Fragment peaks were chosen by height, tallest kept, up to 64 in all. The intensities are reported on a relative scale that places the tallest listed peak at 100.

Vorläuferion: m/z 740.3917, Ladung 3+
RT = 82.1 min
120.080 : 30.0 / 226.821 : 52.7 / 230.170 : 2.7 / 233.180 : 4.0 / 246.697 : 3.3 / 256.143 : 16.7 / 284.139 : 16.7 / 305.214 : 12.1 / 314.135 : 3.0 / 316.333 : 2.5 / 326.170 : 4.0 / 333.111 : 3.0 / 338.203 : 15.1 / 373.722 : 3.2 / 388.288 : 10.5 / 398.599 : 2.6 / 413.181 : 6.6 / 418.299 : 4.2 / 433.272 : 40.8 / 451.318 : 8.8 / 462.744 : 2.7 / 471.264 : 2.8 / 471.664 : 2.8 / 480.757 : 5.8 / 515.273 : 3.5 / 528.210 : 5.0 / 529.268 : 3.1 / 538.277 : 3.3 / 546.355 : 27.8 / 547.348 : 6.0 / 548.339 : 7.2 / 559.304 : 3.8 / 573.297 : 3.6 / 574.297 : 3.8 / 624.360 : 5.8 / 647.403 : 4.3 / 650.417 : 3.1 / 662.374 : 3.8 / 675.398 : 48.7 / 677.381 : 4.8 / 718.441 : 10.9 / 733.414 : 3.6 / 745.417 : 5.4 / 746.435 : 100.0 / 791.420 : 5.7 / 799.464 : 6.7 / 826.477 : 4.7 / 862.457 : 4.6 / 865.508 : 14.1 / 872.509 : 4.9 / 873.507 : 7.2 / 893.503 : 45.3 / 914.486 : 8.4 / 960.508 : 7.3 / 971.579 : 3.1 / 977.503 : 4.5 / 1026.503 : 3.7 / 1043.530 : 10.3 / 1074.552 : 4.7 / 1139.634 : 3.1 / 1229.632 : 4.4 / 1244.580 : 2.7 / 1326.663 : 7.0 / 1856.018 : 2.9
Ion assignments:
y4	799.464
y5	914.486
y6	1043.530
y8	1326.663
b1	433.272
b2	546.355
b3	675.398
b4	746.435
b5	893.503
y6-NH3	1026.503
a3	647.403
a4	718.441
a5	865.508
int. PW-CO	256.143
int. PW	284.139
int. PWE	413.181
int. PWED	528.210
int. K[+304.2071]N	547.348
int. DK[+304.2071]	548.339
int. DK[+304.2071]N	662.374
int. EDK[+304.2071]	677.381
int. DK[+304.2071]NA	733.414
int. EDK[+304.2071]N	791.420
int. PWEDK[+304.2071]	960.508
int. PWEDK[+304.2071]N	1074.552
imm F	120.080
cleaved tag	305.214
ID: [+304.2071]-QIEAFPWEDK[+304.2071]NAY
Assignment confidence: confident, 99%
Competing matches: n/a
PTMs: a TMTpro tag on the N-terminus and a TMTpro tag on K10
Formula: C91[13C]14H153N19[15N]4O29
Precursor error: -1.0 ppm
Matched intensity: 68%
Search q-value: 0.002
From protein: Iron-containing redox enzyme family protein (Bd2464, Q6MKD5)
Position in protein: 21-33
Taxon: Bdellovibrio bacteriovorus
Peptide ends: one end was not made by the enzyme

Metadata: Protease: trypsin. Measurements were performed with Orbitrap Fusion Lumos as the instrument.